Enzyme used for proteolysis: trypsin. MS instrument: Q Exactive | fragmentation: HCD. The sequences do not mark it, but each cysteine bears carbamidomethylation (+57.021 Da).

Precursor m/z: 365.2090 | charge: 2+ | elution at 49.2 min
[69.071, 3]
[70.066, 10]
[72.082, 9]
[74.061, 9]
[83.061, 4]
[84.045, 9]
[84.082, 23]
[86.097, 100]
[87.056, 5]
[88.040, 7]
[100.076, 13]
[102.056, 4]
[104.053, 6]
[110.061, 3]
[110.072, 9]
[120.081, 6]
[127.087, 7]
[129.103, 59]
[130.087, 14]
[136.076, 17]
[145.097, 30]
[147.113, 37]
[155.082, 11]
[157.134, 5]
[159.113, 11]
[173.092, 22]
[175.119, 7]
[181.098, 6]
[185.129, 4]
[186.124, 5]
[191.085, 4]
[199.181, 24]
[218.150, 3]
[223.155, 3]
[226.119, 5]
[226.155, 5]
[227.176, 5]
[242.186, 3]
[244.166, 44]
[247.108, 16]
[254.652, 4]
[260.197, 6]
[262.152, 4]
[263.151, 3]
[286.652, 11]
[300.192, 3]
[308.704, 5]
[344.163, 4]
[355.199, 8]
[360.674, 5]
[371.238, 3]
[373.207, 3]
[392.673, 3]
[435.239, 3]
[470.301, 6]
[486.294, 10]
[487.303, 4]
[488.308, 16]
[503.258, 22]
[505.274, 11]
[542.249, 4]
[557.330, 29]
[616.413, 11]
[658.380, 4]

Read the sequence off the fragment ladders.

Converting the precursor at m/z 365.2090 (2+) to neutral mass gives 728.403 Da.

y ladder, starting at 19.018 for water plus a proton, read from the C-terminus:
y1 147.113: +128.095 = K
y2 244.166: +97.053 = P
y3 373.207: +129.041 = E
y4 486.294: +113.087 = L/I
y5 557.330: +71.036 = A
y6 658.380: +101.050 = T
Between the last y ion and the whole peptide (MH+): 71.03 = A

With a calculated mass of 728.407 Da, ATALEPK is the matched peptide. The ladders do not distinguish L from I.

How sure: fairly high
What each peak is: 70.066: imm P; 74.061: imm T; 84.045: imm E-H2O; 84.082: imm K-NH3; 86.097: imm L/I; 102.056: imm E; 129.103: y1-H2O; 130.087: y1-NH3; 145.097: a2; 147.113: y1; 155.082: b2-H2O; 157.134: internal-AL-CO; 173.092: b2; 185.129: internal-AL; 226.119: b3-H2O; 226.155: y2-H2O; 244.166: y2; 355.199: y3-H2O; 373.207: y3; 486.294: y4; 557.330: y5; 658.380: y6